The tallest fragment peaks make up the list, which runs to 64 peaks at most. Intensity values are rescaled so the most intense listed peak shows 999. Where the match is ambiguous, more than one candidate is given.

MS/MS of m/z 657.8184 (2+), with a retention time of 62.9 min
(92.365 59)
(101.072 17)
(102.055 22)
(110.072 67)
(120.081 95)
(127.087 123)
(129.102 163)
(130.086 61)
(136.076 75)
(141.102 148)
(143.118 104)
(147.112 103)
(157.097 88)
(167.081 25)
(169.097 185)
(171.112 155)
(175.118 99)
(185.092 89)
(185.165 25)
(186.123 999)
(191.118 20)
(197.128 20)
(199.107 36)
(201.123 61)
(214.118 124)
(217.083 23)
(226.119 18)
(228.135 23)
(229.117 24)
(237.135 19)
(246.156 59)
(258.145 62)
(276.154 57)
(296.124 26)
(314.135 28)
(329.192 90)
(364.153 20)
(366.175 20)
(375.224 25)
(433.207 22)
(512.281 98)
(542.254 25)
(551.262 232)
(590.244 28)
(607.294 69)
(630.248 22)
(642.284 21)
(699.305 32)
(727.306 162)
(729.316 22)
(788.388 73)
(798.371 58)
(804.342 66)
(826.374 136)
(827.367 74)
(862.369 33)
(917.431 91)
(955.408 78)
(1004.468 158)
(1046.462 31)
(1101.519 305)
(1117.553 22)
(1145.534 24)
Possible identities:
* NVPSEFEHVEK (near certain)
PTMs: none; Calculated mass: 1313.6252 Da; Precursor mass error: -2.2 ppm; Bond coverage: 8 of 10; Observed mass: 1313.622 Da
Fragment assignments: 102.055 imm. E | 110.072 imm. H | 120.081 imm. F | 129.102 y1-18 | 130.086 y1-17 | 147.112 y1 | 157.097 int PS-28 | 167.081 int PS-18 | 185.092 int PS | 186.123 a2 | 197.128 int VP | 201.123 int VE-28 | 214.118 b2 | 217.083 int SE | 229.117 int VE | 237.135 int HV | 258.145 y2-18 | 276.154 y2 | 296.124 int PSE-18 | 314.135 int PSE | 366.175 int EHV | 375.224 y3 | 512.281 y4 | 542.254 y9-18^2 | 551.262 y9^2 | 590.244 int PSEFE | 727.306 int PSEFEH | 788.388 y6 | 917.431 y7 | 1004.468 y8 | 1101.519 y9

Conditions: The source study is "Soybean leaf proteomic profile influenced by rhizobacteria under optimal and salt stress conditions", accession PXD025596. Organism(s): Glycine max. Sample details: material: leaf; setting: growth chamber, vermiculite; time: 28 days after planting. The proteins were cleaved with trypsin. Mass spectrometer: Q Exactive HF.